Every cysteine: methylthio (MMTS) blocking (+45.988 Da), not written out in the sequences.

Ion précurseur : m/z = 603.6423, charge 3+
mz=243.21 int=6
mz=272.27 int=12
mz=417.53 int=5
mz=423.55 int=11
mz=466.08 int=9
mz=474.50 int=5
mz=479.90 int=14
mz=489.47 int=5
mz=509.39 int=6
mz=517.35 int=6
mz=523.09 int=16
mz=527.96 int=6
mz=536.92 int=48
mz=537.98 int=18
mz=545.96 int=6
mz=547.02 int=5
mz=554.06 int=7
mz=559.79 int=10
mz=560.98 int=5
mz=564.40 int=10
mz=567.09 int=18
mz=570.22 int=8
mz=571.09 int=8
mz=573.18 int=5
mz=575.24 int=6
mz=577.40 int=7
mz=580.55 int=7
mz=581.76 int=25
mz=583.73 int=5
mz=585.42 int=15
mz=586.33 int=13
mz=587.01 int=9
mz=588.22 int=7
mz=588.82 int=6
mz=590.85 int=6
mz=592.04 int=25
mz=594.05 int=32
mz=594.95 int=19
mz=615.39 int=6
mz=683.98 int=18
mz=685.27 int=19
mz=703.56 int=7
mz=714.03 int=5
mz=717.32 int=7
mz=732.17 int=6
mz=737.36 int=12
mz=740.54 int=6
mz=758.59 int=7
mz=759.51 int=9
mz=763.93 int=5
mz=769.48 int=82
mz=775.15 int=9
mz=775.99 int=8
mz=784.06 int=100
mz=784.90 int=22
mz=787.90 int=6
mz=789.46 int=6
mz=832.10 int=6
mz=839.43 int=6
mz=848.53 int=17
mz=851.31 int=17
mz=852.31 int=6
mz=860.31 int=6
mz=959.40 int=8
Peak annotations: [(243.21, "b2"), (423.55, "b7 2+"), (479.90, "b8 2+"), (509.39, "y4"), (523.09, "y13 3+"), (536.92, "b9 2+"), (615.39, "y10 2+"), (683.98, "y11 2+"), (685.27, "b12-H2O 2+"), (717.32, "b6"), (737.36, "y6"), (740.54, "y12 2+"), (758.59, "b13 2+"), (784.06, "y13 2+"), (832.10, "b14 2+"), (848.53, "y14 2+"), (851.31, "y7"), (852.31, "y7 13C")]
Sequence: LESLHHQLNMPSQFK
Certainty: confident
Next best: none
Molecular formula: C80H125N23O23S; Precursor error: +0.6 ppm; Intensity explained: 39%; Source protein: Nucleoporin Nup54 (BEMITA_LOCUS12748, A0A9P0F8Q2); Species: Bemisia tabaci; Neutral mass: 1807.905 Da

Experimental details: Biological source: Bemisia tabaci. Adults ground in liquid nitrogen, TCA-acetone precipitation, urea solubilisation, DTT reduction, MMTS blocking, trypsin digestion, SPE desalting; nanoLC C18 on LTQ Orbitrap Velos, top-10 DDA, triplicate injections with blanks. Recorded for this sample: material: whole adult insects; medium: cotton seedlings. Digested with trypsin. MS instrument: LTQ Orbitrap Velos. Fragment tolerance: 0.5 m/z.